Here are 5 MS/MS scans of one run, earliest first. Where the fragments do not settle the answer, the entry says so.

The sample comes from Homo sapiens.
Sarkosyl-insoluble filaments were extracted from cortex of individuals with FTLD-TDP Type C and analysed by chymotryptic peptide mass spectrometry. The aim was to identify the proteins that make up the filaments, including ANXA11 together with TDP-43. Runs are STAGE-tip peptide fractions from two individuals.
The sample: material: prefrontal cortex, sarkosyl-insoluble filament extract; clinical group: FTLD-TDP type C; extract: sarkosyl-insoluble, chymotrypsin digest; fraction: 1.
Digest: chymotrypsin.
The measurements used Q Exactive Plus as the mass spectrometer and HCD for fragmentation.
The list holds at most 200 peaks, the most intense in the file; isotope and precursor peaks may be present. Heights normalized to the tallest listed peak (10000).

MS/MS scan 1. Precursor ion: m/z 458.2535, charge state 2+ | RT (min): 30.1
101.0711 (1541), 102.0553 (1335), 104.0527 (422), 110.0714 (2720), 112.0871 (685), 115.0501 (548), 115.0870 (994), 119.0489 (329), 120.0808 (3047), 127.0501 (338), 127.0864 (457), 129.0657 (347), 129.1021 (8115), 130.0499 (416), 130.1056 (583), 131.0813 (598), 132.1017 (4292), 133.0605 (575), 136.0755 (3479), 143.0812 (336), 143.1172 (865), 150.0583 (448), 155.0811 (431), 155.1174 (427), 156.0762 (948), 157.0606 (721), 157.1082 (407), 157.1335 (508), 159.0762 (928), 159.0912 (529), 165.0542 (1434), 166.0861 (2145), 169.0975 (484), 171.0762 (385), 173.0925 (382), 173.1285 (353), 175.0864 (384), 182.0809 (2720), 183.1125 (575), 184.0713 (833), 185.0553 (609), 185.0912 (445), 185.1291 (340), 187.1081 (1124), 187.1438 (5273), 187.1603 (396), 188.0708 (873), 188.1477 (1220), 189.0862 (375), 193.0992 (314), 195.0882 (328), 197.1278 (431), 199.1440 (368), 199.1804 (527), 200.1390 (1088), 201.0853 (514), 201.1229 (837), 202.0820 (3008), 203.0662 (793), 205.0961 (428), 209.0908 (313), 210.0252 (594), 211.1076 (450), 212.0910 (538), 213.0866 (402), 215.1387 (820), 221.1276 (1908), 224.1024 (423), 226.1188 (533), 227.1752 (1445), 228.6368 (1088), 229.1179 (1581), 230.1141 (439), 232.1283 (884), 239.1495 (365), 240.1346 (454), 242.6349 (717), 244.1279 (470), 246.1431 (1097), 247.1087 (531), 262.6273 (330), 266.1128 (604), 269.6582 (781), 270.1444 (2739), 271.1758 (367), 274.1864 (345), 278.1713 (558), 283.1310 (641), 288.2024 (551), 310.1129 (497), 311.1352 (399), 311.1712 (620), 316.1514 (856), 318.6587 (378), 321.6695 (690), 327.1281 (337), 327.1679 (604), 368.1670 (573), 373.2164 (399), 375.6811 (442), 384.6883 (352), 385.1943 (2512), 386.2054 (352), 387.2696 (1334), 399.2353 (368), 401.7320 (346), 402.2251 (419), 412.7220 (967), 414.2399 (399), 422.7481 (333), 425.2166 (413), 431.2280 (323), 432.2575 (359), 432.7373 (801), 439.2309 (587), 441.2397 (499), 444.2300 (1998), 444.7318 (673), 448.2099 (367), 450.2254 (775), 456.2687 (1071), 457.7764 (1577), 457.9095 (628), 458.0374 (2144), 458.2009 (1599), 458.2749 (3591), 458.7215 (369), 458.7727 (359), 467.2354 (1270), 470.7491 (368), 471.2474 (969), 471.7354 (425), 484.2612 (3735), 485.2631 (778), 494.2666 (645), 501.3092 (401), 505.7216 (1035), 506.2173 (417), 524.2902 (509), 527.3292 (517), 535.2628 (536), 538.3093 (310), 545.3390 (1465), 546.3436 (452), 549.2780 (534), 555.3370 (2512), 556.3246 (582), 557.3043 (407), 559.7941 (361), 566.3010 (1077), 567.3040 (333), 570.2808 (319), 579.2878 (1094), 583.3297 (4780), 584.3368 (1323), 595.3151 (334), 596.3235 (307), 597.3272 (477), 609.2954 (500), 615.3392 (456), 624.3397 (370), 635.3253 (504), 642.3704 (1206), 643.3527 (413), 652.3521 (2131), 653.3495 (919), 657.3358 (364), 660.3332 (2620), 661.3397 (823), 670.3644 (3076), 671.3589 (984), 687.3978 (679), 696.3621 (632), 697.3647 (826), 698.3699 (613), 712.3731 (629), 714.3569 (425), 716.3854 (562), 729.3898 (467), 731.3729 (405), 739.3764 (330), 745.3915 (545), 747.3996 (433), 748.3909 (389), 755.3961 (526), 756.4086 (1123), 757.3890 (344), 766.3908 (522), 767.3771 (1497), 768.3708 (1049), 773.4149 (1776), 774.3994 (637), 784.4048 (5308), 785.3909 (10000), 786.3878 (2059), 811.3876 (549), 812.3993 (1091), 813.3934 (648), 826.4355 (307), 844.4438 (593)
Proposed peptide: NNRVVSNL
Confidence: 0.95
PTMs: none; Molecular formula: C37H66N14O13; Bond coverage: 5 of 7; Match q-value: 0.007
What each peak is:
132.1017  y1
246.1431  y2
385.1943  b3
484.2612  b4
242.6349  b4^2+
583.3297  b5
670.3644  b6
784.4048  b7
229.1179  y2-NH3
316.1514  y3-NH3
368.1670  b3-NH3
467.2354  b4-NH3
566.3010  b5-NH3
652.3521  b6-H2O
327.1679  b6-NH3^2+
766.3908  b7-H2O
767.3771  b7-NH3
456.2687  a4
555.3370  a5
642.3704  a6
756.4086  a7
112.0871  imm R-NH3
485.2631  b4 iso1
567.3040  b5-NH3 iso1
584.3368  b5 iso1
653.3495  b6-H2O iso1

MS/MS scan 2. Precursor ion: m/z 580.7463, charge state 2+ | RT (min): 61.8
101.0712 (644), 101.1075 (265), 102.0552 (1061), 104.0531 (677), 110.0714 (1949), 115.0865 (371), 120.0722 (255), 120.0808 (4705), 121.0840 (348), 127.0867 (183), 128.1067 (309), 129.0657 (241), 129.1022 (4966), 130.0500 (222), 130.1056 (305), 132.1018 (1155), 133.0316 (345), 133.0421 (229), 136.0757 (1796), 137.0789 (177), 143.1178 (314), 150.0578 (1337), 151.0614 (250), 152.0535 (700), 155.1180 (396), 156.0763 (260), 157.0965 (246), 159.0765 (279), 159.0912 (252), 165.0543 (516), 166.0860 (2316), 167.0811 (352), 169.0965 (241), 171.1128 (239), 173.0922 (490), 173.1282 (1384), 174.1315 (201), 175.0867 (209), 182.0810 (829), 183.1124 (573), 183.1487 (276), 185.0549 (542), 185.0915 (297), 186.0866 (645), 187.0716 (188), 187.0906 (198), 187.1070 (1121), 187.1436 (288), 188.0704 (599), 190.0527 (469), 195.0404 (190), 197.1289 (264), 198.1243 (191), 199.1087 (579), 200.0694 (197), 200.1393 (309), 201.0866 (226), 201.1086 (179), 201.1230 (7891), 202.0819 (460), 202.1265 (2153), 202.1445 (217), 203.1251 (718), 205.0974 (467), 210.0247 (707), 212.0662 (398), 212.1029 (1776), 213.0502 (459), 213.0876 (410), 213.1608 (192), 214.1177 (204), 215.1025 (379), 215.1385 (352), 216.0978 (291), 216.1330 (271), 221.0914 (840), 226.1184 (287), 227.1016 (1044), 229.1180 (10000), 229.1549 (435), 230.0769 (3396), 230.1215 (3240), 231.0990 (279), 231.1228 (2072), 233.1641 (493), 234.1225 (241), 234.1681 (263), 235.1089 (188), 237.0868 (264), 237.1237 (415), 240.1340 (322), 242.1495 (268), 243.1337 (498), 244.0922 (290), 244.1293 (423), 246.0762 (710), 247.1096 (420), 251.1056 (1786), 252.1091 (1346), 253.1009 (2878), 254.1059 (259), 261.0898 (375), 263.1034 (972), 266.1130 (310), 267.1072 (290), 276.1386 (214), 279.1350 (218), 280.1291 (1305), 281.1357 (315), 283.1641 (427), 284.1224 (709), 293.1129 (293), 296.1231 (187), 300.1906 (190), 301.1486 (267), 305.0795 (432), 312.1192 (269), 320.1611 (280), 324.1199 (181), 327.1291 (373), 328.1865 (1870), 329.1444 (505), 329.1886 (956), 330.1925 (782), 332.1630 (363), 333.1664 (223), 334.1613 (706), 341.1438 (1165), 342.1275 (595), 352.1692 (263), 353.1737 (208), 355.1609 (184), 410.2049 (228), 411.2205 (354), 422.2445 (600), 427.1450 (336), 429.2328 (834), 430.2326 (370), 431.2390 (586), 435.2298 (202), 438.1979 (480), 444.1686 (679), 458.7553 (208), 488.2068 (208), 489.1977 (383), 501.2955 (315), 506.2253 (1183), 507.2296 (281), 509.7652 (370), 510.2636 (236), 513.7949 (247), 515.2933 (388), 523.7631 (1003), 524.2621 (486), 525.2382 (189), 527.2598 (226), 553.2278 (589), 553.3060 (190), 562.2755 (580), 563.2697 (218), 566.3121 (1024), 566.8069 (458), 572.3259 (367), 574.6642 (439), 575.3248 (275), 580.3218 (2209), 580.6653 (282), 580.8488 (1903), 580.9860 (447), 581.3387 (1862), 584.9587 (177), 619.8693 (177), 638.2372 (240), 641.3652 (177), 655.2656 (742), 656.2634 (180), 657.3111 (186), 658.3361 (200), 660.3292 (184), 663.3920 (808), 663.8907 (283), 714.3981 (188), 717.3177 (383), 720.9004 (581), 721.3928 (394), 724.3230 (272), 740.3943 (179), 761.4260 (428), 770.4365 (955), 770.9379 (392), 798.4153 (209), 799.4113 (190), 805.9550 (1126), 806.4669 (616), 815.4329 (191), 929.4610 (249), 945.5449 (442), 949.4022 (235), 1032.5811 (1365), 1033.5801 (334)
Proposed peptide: DNVDPNPENF
Confidence: 0.99
PTMs: none; Molecular formula: C49H69N13O20; Bond coverage: 6 of 9; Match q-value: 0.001
What each peak is:
166.0860  y1
280.1291  y2
506.2253  y4
717.3177  y6
230.0769  b2
329.1444  b3
444.1686  b4
655.2656  b6
263.1034  y2-NH3
489.1977  y4-NH3
212.0662  b2-H2O
213.0502  b2-NH3
312.1192  b3-NH3
427.1450  b4-NH3
638.2372  b6-NH3
202.0819  a2
301.1486  a3
102.0552  imm E
120.0808  imm F
121.0840  imm F iso1
281.1357  y2 iso1
507.2296  y4 iso1
656.2634  b6 iso1

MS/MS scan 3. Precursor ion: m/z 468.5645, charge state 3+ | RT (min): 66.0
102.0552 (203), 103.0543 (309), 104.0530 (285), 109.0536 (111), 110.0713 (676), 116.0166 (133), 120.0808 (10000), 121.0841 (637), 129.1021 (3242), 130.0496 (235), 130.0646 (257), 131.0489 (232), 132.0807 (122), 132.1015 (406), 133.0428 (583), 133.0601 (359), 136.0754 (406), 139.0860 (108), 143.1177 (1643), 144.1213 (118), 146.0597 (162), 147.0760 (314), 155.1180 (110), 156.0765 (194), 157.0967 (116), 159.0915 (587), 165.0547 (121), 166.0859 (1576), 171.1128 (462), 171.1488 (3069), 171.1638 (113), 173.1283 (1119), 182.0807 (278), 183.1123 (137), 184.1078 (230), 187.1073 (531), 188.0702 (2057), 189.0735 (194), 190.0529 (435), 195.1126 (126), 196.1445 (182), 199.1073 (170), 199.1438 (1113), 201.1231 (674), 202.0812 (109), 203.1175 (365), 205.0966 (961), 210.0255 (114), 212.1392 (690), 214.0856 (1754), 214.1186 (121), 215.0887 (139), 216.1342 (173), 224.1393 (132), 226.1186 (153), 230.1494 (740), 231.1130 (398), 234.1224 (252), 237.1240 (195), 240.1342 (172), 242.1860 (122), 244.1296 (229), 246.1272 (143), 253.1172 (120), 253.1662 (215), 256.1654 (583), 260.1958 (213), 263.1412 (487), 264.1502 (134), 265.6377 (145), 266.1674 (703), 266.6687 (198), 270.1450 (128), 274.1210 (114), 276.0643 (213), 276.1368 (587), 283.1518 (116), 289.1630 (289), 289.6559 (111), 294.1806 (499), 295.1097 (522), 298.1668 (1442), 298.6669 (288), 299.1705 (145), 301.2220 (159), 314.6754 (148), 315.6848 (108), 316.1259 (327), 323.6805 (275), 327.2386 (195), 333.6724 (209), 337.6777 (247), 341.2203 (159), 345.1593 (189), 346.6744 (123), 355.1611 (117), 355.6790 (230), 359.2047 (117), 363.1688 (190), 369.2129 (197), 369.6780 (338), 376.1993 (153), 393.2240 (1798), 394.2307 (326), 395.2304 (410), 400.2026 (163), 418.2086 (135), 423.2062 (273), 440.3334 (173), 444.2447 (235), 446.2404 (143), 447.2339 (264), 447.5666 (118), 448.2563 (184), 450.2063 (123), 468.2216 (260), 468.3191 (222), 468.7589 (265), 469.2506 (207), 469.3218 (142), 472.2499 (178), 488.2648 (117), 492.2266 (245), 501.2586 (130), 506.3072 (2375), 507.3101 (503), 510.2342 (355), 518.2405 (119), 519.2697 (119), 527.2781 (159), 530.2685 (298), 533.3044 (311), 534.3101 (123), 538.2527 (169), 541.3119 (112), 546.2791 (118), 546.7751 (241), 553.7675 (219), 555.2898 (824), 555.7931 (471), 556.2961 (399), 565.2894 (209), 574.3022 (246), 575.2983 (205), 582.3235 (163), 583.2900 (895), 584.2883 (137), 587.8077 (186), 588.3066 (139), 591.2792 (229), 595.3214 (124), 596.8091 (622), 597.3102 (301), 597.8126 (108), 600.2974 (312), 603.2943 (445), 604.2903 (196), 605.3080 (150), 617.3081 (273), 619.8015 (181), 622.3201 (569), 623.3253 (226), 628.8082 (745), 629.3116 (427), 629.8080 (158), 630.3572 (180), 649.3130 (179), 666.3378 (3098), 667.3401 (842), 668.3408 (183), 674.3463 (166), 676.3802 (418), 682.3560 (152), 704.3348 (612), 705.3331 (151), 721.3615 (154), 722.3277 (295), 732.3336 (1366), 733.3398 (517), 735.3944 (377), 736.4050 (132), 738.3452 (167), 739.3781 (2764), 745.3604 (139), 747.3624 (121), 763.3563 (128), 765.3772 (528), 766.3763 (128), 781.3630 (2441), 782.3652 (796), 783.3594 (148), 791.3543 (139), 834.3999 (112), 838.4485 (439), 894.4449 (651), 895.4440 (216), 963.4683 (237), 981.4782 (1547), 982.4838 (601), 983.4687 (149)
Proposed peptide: FM[Oxidation]KSIDC[Carbamidomethyl]IRAF
Confidence: 0.99
PTMs: oxidation on M2 and carbamidomethylation on C7; Molecular formula: C62H98N16O17S2; Bond coverage: 10 of 10; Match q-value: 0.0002
What each peak is:
166.0859  y1
237.1240  y2
393.2240  y3
506.3072  y4
666.3378  y5
333.6724  y5^2+
781.3630  y6
894.4449  y7
981.4782  y8
555.2898  y9^2+
628.8082  y10^2+
295.1097  b2
423.2062  b3
510.2342  b4
738.3452  b6
369.6780  b6^2+
619.8015  b10^2+
376.1993  y3-NH3
649.3130  y5-NH3
763.3563  y6-H2O
963.4683  y8-H2O
546.2791  y9-H2O^2+
546.7751  y9-NH3^2+
596.8091  y10-CH4SO^2+
231.1130  b2-CH4SO
359.2047  b3-CH4SO
446.2404  b4-CH4SO
492.2266  b4-H2O
605.3080  b5-H2O
674.3463  b6-CH4SO
447.2339  precursor-CH4SO^3+
345.1593  M[Oxidation]KS-H2O internal
363.1688  M[Oxidation]KS internal
444.2447  KSID internal
501.2586  C[Carbamidomethyl]IRA internal
104.0530  imm M
120.0808  imm F
133.0428  imm C(cam)
121.0841  imm F iso1
394.2307  y3 iso1
447.5666  precursor-CH4SO^3+ iso1
507.3101  y4 iso1
555.7931  y9^2+ iso1
556.2961  y9^2+ iso2
597.3102  y10-CH4SO^2+ iso1
597.8126  y10-CH4SO^2+ iso2
629.3116  y10^2+ iso1
629.8080  y10^2+ iso2
667.3401  y5 iso1
668.3408  y5 iso2
782.3652  y6 iso1
895.4440  y7 iso1
982.4838  y8 iso1
Further peaks fit a co-eluting peptide: VVGVGMTKF [z=2] - b2 199.1438, b3 256.1654, y2 294.1806, y3 395.2304, y5 583.2900, y6 682.3560, y7 739.3781, y8 838.4485

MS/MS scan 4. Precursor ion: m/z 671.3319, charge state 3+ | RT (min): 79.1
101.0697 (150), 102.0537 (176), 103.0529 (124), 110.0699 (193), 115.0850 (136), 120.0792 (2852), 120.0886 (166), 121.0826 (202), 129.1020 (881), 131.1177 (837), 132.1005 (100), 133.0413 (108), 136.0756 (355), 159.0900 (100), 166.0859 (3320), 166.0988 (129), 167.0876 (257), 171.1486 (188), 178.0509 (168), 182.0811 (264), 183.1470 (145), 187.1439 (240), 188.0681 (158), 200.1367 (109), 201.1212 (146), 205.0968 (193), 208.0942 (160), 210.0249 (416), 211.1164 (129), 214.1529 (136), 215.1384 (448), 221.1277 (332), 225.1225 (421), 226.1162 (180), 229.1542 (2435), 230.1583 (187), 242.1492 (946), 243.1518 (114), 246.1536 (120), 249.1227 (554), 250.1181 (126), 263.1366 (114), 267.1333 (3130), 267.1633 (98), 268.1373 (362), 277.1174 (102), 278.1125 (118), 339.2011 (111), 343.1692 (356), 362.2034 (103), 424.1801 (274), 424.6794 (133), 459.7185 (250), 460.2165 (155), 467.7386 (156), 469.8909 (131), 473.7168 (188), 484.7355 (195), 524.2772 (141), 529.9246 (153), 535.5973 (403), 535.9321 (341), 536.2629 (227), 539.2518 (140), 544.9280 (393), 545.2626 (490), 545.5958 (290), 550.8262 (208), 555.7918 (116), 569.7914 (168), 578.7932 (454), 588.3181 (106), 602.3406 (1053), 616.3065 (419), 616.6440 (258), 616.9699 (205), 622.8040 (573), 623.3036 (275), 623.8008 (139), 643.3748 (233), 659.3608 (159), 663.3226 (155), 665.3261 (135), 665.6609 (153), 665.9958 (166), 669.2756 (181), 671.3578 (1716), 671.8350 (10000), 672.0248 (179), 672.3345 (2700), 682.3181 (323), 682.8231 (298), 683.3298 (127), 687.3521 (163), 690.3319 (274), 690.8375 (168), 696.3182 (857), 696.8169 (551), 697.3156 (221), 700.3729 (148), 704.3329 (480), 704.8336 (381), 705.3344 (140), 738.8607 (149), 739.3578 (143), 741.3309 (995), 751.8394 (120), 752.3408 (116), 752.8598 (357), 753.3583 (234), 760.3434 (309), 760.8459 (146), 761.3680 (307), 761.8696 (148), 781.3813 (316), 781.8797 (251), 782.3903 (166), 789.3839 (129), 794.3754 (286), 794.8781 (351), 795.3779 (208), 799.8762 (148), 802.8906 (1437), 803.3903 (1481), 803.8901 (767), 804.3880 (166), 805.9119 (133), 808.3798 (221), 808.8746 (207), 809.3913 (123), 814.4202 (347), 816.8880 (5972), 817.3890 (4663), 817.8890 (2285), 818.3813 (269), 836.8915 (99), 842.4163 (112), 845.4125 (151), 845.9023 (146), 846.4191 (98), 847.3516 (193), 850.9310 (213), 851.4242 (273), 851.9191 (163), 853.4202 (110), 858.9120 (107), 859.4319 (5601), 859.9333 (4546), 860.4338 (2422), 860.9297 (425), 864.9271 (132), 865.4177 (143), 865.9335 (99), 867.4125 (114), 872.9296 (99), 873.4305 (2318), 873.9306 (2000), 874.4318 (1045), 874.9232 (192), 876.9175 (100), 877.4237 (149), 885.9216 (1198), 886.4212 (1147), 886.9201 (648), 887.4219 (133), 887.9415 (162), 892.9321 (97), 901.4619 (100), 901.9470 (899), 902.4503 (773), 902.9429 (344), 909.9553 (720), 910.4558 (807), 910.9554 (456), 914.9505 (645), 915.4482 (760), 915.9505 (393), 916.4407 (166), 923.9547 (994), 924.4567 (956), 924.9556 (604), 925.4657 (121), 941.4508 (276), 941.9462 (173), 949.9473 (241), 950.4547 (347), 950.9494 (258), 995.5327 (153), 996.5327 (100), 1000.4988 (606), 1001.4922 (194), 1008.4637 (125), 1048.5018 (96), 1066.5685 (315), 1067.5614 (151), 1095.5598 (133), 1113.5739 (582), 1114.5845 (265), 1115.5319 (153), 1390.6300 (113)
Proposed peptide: LQC[Carbamidomethyl]C[Carbamidomethyl]REVAARYPQITF
Confidence: 0.99
PTMs: carbamidomethylation on C3 and carbamidomethylation on C4; Molecular formula: C87H138N26O25S2; Bond coverage: 12 of 15; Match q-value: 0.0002
What each peak is:
166.0859  y1
267.1333  y2
995.5327  y8
1066.5685  y9
805.9119  y13^2+
885.9216  y14^2+
949.9473  y15^2+
242.1492  b2
847.3516  b6
424.1801  b6^2+
473.7168  b7^2+
622.8040  b10^2+
704.3329  b11^2+
752.8598  b12^2+
816.8880  b13^2+
873.4305  b14^2+
923.9547  b15^2+
249.1227  y2-H2O
362.2034  y3-H2O
876.9175  y14-H2O^2+
225.1225  b2-NH3
1390.6300  b11-NH3
808.3798  b13-NH3^2+
914.9505  b15-H2O^2+
214.1529  a2
665.3261  precursor-H2O^3+
187.1439  IT-CO internal
215.1384  IT internal
226.1162  PQ internal
339.2011  PQI internal
101.0697  imm Q
102.0537  imm E
120.0792  imm F
133.0413  imm C(cam)
136.0756  imm Y
121.0826  imm F iso1
167.0876  y1 iso1
243.1518  b2 iso1
268.1373  y2 iso1
424.6794  b6^2+ iso1
623.3036  b10^2+ iso1
623.8008  b10^2+ iso2
665.6609  precursor-H2O^3+ iso1
665.9958  precursor-H2O^3+ iso2
704.8336  b11^2+ iso1
705.3344  b11^2+ iso2
753.3583  b12^2+ iso1
808.8746  b13-NH3^2+ iso1
817.3890  b13^2+ iso1
817.8890  b13^2+ iso2
873.9306  b14^2+ iso1
874.4318  b14^2+ iso2
877.4237  y14-H2O^2+ iso1
886.4212  y14^2+ iso1
886.9201  y14^2+ iso2
887.4219  y14^2+ iso3
915.4482  b15-H2O^2+ iso1
915.9505  b15-H2O^2+ iso2
924.4567  b15^2+ iso1
924.9556  b15^2+ iso2
950.4547  y15^2+ iso1
950.9494  y15^2+ iso2
996.5327  y8 iso1

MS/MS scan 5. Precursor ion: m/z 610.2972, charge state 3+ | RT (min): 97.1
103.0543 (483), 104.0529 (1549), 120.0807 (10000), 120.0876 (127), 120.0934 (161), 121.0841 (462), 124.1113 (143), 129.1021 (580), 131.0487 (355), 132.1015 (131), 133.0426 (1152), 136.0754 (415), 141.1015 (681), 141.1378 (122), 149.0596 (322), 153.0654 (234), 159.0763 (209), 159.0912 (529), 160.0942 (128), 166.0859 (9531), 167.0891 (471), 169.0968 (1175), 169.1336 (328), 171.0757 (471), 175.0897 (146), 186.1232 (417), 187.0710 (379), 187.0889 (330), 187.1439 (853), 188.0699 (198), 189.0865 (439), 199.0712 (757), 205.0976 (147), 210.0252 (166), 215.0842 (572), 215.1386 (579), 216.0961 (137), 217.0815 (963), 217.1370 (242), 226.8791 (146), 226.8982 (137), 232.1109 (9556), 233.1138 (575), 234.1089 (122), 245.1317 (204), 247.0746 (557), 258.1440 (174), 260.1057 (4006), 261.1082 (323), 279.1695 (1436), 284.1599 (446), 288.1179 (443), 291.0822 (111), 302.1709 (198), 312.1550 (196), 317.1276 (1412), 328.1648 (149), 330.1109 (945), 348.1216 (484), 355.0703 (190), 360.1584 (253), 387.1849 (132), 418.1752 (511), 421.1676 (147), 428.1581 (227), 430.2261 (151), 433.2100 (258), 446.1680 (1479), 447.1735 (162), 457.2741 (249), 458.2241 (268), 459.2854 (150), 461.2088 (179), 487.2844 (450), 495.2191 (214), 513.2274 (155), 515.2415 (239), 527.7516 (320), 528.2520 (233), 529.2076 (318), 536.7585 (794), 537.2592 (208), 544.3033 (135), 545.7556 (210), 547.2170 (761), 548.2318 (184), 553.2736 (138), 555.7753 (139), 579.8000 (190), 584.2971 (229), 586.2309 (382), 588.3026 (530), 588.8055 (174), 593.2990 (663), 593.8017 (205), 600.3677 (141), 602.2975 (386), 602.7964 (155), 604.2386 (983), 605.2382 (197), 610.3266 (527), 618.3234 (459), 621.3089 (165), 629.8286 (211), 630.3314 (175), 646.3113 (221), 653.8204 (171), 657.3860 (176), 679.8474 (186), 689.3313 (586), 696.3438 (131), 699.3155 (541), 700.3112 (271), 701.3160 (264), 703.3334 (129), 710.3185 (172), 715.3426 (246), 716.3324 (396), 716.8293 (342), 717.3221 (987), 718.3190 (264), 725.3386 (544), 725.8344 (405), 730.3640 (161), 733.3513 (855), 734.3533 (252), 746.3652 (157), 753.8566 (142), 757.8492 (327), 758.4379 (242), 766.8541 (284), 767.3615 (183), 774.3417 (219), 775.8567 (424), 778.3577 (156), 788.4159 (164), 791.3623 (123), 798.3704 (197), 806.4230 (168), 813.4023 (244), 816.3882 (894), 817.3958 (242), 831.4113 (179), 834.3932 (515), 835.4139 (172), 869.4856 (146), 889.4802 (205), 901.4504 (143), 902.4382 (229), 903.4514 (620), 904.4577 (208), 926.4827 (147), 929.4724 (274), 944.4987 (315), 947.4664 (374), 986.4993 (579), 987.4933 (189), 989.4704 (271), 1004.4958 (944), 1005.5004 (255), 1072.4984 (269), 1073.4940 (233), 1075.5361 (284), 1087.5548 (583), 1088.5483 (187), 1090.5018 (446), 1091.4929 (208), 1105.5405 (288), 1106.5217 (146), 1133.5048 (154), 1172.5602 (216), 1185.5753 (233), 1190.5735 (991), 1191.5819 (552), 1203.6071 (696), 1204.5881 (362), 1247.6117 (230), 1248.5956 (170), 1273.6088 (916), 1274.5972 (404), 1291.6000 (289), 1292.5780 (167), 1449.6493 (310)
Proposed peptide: C[Carbamidomethyl]VGETGLGKSTLMDTLF
Confidence: 0.50
Alternatives: C[Carbamidomethyl]VGETGIGKSTLMDTLF [0.50]
What each peak is, assuming the first:
166.0859  y1
279.1695  y2
260.1057  b2
317.1276  b3
446.1680  b4
547.2170  b5
604.2386  b6
717.3221  b7
774.3417  b8
902.4382  b9
989.4704  b10
1203.6071  b12
725.3386  b14^2+
775.8567  b15^2+
428.1581  b4-H2O
529.2076  b5-H2O
586.2309  b6-H2O
699.3155  b7-H2O
1072.4984  b11-H2O
536.7585  b11-H2O^2+
593.2990  b12-H2O^2+
716.3324  b14-H2O^2+
766.8541  b15-H2O^2+
133.0426  a1
232.1109  a2
418.1752  a4
689.3313  a7
159.0763  TG internal
171.0757  ST-H2O internal
186.1232  GK internal
187.0710  GE internal
187.1439  TL-CO internal
189.0865  ST internal
199.0712  DT-H2O internal
215.1386  TL internal
217.0815  DT internal
217.1370  LM-CO internal
245.1317  LM internal
247.0746  MD internal
284.1599  STL-H2O internal
288.1179  GET internal
302.1709  STL internal
330.1109  MDT-H2O internal
348.1216  MDT internal
360.1584  LMD internal
387.1849  VGET internal
433.2100  STLM internal
461.2088  TLMD internal
104.0529  imm M
120.0807  imm F
121.0841  imm F iso1
167.0891  y1 iso1
233.1138  a2 iso1
261.1082  b2 iso1
447.1735  b4 iso1
537.2592  b11-H2O^2+ iso1
593.8017  b12-H2O^2+ iso1
605.2382  b6 iso1
716.8293  b14-H2O^2+ iso1
718.3190  b7 iso1
725.8344  b14^2+ iso1
767.3615  b15-H2O^2+ iso1
1073.4940  b11-H2O iso1